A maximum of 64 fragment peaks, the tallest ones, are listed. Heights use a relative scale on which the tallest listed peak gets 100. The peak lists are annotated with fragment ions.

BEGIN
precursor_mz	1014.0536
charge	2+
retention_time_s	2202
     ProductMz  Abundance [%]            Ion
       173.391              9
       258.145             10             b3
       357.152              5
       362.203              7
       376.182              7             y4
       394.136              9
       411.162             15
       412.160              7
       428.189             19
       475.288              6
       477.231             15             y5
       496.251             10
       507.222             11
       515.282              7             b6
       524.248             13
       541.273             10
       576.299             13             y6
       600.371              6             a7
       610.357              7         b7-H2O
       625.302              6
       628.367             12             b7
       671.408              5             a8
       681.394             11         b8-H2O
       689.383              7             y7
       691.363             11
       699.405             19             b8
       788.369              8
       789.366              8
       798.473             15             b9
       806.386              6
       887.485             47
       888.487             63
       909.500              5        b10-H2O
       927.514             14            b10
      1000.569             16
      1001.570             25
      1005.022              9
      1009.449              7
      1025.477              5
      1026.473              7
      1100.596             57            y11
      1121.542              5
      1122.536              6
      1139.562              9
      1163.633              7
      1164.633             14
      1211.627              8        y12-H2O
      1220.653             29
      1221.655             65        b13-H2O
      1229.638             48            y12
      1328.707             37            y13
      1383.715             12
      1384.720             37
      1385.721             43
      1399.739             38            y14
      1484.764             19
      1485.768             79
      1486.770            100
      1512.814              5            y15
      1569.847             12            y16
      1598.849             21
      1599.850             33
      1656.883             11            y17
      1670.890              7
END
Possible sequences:
1. TGVLSGLAVEPSQVIVTN(+0.98)GGK | 0.90
Calculated mass: 2026.0946 Da; Mass error: -1.0 ppm; Share of listed intensity explained: 36%; Protein match: Aminotransferase (FEAC_05990, A0A0D8FWK7); Protein's organism: Ferrimicrobium acidiphilum

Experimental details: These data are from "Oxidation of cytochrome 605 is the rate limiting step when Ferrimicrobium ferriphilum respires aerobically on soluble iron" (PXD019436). Species sampled: Ferrimicrobium acidiphilum DSM 19497. The study asks which respiratory proteins let the acidophilic actinobacterium Ferrimicrobium acidiphilum oxidise extracellular ferrous iron, combining in situ absorbance kinetics on intact cells with genomic and proteomic analysis. For the proteome, a single cell pellet was digested and fractionated offline into 12 fractions, each analysed by LC-MS/MS. The protease here was trypsin. The instrument in this experiment was Orbitrap Fusion; ions were fragmented by HCD.